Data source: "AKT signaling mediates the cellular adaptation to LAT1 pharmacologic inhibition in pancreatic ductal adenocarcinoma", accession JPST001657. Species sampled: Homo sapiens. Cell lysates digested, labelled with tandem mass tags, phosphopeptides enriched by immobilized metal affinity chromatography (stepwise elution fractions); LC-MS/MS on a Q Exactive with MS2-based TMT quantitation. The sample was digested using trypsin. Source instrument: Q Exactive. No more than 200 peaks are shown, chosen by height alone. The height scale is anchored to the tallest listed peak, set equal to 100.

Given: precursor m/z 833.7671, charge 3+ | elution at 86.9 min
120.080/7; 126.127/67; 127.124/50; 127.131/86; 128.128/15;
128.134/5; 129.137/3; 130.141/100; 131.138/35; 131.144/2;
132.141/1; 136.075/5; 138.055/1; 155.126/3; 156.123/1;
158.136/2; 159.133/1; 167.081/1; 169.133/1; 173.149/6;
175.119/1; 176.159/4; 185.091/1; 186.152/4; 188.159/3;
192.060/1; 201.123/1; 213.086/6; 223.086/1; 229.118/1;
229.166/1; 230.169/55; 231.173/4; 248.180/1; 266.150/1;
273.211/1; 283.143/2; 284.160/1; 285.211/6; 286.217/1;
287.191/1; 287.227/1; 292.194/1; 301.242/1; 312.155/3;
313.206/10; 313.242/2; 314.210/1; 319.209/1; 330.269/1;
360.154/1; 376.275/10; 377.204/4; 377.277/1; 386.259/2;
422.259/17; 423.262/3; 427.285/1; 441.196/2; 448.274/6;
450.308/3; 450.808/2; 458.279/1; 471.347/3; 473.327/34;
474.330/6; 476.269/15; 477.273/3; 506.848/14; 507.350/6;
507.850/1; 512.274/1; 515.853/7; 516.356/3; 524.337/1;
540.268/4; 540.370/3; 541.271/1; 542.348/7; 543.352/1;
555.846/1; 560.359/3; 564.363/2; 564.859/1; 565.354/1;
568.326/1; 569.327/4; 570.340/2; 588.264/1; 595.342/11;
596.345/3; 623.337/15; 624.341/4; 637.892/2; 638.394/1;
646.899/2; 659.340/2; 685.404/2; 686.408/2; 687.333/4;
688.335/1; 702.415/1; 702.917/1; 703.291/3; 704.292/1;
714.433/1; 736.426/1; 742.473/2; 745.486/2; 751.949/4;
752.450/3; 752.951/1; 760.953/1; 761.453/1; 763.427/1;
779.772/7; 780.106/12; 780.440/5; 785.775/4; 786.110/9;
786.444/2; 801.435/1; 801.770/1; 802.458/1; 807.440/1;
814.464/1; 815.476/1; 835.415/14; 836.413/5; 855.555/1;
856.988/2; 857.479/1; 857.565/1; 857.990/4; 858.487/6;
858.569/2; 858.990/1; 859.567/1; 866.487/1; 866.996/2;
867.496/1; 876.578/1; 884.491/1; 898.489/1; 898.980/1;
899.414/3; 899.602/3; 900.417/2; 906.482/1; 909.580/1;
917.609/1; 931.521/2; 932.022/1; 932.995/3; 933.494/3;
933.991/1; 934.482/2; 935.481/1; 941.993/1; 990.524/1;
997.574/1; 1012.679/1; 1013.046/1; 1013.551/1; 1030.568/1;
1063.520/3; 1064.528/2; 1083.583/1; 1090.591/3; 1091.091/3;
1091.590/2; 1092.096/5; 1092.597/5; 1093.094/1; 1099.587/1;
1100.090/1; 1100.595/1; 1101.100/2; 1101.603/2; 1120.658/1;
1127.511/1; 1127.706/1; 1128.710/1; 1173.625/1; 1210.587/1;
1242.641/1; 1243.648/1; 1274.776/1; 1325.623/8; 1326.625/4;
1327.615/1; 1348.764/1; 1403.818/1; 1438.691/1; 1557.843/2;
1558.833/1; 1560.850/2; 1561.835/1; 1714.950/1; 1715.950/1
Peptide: [TMT6plex]-M[Oxidation]YFPDVEFDIK[TMT6plex]S[Phospho]PK[TMT6plex] (prob. 99%)
Elemental formula: C105[13C]12H179N19[15N]3O33PS
Organism: Homo sapiens
Fragment ions: 120.080 is Imm-F, 126.127 is reporter ion, 127.124 is reporter ion, 127.131 is reporter ion, 128.128 is reporter ion, 128.134 is reporter ion, 129.137 is reporter ion, 130.141 is reporter ion, 131.138 is reporter ion, 131.144 is reporter ion, 132.141 is reporter ion iso1, 136.075 is Imm-Y, 230.169 is cleaved tag, 231.173 is cleaved tag iso1, 312.155 is y3-17(2+), 360.154 is FPD internal, 376.275 is y1, 377.204 is b1, 377.277 is y1 iso1, 441.196 is PDVE internal, 450.308 is y4-98(2+), 450.808 is y4-98(2+) iso1, 473.327 is y2, 474.330 is y2 iso1, 476.269 is b2-64, 477.273 is b2-64 iso1, 506.848 is y5-98(2+), 507.350 is y5-98(2+) iso1, 507.850 is y5-98(2+) iso2, 512.274 is a2, 540.268 is b2, 541.271 is b2 iso1, 542.348 is y3-98, 543.352 is y3-98 iso1, 564.363 is y6-98(2+), 564.859 is y6-98(2+) iso1, 588.264 is PDVEF internal, 623.337 is b3-64, 624.341 is b3-64 iso1, 637.892 is y7-98(2+), 638.394 is y7-98(2+) iso1, 659.340 is a3, 687.333 is b3, 688.335 is b3 iso1, 702.415 is y8-98(2+), 702.917 is y8-98(2+) iso1, 703.291 is PDVEFD internal, 704.292 is PDVEFD internal iso1, 751.949 is y9-98(2+), 752.450 is y9-98(2+) iso1, 752.951 is y9-98(2+) iso2, 835.415 is b5-64, 836.413 is b5-64 iso1, 857.990 is y11-98(2+), 858.487 is y11-98(2+) iso1, 858.990 is y11-98(2+) iso2, 899.414 is b5, 899.602 is y4-98, 900.417 is b5 iso1, 931.521 is y12-98(2+), 932.022 is y12-98(2+) iso1, 934.482 is b6-64, 935.481 is b6-64 iso1, 997.574 is y4, 1012.679 is y5-98, 1013.046 is y13-98(2+), 1013.551 is y13-98(2+) iso1, 1063.520 is b7-64, 1064.528 is b7-64 iso1, 1127.706 is y6-98, 1128.710 is y6-98 iso1, 1210.587 is b8-64, 1274.776 is y7-98, 1325.623 is b9-64, 1326.625 is b9-64 iso1, 1403.818 is y8-98